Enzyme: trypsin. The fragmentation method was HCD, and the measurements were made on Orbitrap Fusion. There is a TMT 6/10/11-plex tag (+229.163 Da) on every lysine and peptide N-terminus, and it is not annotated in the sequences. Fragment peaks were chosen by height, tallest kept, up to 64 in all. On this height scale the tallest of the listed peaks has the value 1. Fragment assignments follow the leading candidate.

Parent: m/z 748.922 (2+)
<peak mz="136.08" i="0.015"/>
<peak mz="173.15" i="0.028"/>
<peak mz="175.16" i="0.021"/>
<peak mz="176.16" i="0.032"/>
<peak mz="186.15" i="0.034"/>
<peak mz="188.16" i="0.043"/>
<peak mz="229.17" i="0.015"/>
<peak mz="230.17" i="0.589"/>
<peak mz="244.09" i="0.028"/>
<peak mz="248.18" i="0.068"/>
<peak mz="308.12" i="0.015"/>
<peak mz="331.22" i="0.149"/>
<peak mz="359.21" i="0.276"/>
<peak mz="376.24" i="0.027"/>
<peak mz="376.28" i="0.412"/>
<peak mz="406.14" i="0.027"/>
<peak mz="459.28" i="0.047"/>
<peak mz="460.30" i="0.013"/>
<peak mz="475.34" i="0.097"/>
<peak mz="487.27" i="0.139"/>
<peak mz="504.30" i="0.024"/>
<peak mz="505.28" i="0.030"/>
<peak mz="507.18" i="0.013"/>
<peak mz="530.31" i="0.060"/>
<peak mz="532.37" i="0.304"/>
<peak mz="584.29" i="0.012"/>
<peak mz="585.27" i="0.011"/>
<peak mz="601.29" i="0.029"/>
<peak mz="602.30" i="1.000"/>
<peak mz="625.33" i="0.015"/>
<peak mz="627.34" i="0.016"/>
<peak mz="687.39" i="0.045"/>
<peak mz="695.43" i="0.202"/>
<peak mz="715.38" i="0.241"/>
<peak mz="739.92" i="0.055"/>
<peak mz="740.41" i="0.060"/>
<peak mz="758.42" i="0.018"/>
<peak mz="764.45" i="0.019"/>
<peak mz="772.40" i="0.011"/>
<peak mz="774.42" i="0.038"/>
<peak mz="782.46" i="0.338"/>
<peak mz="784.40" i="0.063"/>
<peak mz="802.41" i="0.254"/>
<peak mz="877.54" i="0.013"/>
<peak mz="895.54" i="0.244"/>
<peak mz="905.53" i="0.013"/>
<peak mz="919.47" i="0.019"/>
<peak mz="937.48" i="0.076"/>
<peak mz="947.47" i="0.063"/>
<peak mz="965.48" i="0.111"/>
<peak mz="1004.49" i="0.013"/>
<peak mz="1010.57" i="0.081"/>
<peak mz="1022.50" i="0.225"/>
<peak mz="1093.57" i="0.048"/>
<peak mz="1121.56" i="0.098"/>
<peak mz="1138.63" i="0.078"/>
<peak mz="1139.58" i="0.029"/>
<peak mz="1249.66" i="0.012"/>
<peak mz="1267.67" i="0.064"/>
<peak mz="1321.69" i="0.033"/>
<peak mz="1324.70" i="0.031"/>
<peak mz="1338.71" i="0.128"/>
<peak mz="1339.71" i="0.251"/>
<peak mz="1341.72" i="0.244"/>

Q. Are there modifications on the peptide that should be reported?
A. Negative.

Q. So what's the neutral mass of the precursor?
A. 1495.829 Da, which is the difference m/z − 1.00728 multiplied by 2.

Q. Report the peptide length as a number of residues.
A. A total of 9 residues.

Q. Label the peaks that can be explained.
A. 136.08 imm Y; 230.17 whole tag; 244.09 int QD; 308.12 int SYG; 331.22 a1; 359.21 b1; 376.28 y1; 459.28 a2; 475.34 y2; 487.27 b2; 532.37 y3; 584.29 b3-18; 585.27 b3-17; 602.30 b3; 687.39 a4; 695.43 y4; 715.38 b4; 739.92 precursor-18^2; 740.41 precursor-17^2; 764.45 y5-18; 774.42 a5; 782.46 y5; 784.40 b5-18; 802.41 b5; 877.54 y6-18; 895.54 y6; 937.48 a6; 947.47 b6-18; 965.48 b6; 1004.49 b7-18; 1010.57 y7; 1022.50 b7; 1093.57 a8; 1121.56 b8; 1138.63 y8

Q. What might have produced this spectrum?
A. EQDISYGVK (prob. 0.99)

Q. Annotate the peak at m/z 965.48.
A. What appears at m/z 965.48 is b6, namely the first 6 residues (EQDISY), charge 1+.

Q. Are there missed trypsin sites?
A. None were missed.